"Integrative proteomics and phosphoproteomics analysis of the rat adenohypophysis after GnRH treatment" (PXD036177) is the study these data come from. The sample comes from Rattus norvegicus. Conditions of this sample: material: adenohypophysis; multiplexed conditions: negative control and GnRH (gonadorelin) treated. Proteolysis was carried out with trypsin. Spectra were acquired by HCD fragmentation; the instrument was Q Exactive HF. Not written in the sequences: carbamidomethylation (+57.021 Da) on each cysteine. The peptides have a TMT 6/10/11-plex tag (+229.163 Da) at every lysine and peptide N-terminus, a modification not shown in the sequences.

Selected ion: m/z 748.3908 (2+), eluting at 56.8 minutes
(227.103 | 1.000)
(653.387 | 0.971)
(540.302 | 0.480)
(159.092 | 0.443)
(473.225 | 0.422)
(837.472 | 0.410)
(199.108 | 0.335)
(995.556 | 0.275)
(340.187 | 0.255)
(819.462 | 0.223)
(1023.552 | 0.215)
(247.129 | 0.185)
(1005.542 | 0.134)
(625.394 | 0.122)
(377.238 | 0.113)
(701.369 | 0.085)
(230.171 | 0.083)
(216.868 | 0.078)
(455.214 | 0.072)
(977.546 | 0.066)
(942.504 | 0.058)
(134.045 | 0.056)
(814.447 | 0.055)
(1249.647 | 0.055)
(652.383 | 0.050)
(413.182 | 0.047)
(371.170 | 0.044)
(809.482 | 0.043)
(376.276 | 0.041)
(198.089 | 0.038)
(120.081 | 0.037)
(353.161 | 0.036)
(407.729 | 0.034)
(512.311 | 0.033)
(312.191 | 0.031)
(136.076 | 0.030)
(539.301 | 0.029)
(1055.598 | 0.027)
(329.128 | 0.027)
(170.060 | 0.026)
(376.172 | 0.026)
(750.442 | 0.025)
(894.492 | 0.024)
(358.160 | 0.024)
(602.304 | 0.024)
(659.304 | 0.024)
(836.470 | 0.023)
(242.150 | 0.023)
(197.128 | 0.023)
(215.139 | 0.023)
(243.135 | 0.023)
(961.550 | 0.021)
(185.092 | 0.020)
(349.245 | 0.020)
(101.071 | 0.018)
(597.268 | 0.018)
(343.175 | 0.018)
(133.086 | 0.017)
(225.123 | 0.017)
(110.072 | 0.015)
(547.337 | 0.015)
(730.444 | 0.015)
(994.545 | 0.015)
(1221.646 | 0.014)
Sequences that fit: {"FYIPSWPELD": "99%"}
PTMs: only the fixed ones
Error: +4.9 ppm
Matched intensity: 88%
Organism: Rattus norvegicus
Precursor neutral mass: 1494.767 Da
Fragment assignments:
| m/z | ion |
|---|---|
| 120.081 | imm. F |
| 134.045 | y1 |
| 136.076 | imm. Y |
| 159.092 | imm. W |
| 185.092 | int. PS |
| 199.108 | int. PE-CO |
| 215.139 | int. EL-CO |
| 225.123 | int. EL-H2O |
| 227.103 | int. PE |
| 230.171 | whole tag |
| 243.135 | int. EL |
| 247.129 | y2 |
| 340.187 | int. PEL |
| 349.245 | a1 |
| 353.161 | int. PSW-H2O |
| 358.160 | y3-H2O |
| 371.170 | int. PSW |
| 376.172 | y3 |
| 377.238 | b1 |
| 413.182 | int. WPE |
| 455.214 | y4-H2O |
| 473.225 | y4 |
| 512.311 | a2 |
| 540.302 | b2 |
| 597.268 | int. PSWPE |
| 625.394 | a3 |
| 653.387 | b3 |
| 659.304 | y5 |
| 750.442 | b4 |
| 809.482 | a5 |
| 819.462 | b5-H2O |
| 837.472 | b5 |
| 995.556 | a6 |
| 1005.542 | b6-H2O |
| 1023.552 | b6 |
| 1221.646 | a8 |
| 1249.647 | b8 |